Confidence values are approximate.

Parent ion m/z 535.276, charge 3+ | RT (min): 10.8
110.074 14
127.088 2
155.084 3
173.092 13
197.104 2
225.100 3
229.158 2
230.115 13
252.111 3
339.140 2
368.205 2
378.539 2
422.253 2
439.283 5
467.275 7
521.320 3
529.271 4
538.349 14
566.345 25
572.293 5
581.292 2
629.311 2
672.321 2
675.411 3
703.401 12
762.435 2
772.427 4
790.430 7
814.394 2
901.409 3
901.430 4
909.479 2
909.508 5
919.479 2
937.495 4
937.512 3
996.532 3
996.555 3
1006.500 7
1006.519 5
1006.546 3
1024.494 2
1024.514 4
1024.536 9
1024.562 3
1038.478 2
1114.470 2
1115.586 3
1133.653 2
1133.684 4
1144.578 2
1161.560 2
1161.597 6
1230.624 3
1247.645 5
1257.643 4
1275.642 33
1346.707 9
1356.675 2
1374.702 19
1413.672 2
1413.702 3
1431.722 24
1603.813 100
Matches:
1. RPGGVVHSFSHNVGPG 99%
Modifications: none; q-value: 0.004; Organism: Homo sapiens; Neutral mass: 1602.806 Da; Residues whose order the peaks leave open: R1-G4, P15-G16
Peak annotations:
110.074 14 H immonium
127.088 2 ?
155.084 3 ?
173.092 13 y2
197.104 2 internal-HS-CO
225.100 3 internal-HS
229.158 2 ?
230.115 13 y3
252.111 3 internal-HN
339.140 2 internal-SHN
368.205 2 b4
378.539 2 ?
422.253 2 ?
439.283 5 ?
467.275 7 b5
521.320 3 ?
529.271 4 p-H2O+++
538.349 14 a6
566.345 25 b6
572.293 5 b11-H2O++
581.292 2 b11++
629.311 2 b12-H2O++
672.321 2 ?
675.411 3 a7
703.401 12 b7
762.435 2 a8
772.427 4 b8-H2O
790.430 7 b8
814.394 2 y8
901.409 3 y9
901.430 4 ?
909.479 2 ?
909.508 5 a9
919.479 2 b9-H2O
937.495 4 b9
937.512 3 ?
996.532 3 ?
996.555 3 ?
1006.500 7 ?
1006.519 5 b10-H2O
1006.546 3 ?
1024.494 2 ?
1024.514 4 ?
1024.536 9 b10
1024.562 3 ?
1038.478 2 y10
1114.470 2 ?
1115.586 3 ?
1133.653 2 ?
1133.684 4 ?
1144.578 2 b11-NH3
1161.560 2 ?
1161.597 6 b11
1230.624 3 ?
1247.645 5 a12
1257.643 4 b12-H2O
1275.642 33 b12
1346.707 9 a13
1356.675 2 b13-H2O
1374.702 19 b13
1413.672 2 ?
1413.702 3 b14-H2O
1431.722 24 b14
1603.813 100 p

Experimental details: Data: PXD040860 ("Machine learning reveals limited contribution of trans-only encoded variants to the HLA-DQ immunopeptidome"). Material from Homo sapiens was analysed. The sample: run type: fraction series; strain: IHW09100; material: HLA-homozygous B lymphoblastoid cells; medium: RPMI with 15% fetal bovine serum and sodium pyruvate; extract: HLA-DQ-bound peptides (SPVL3 antibody affinity eluate); fraction: RP-HPLC fraction 17. No protease was added before measurement. The instrument was TripleTOF 5600.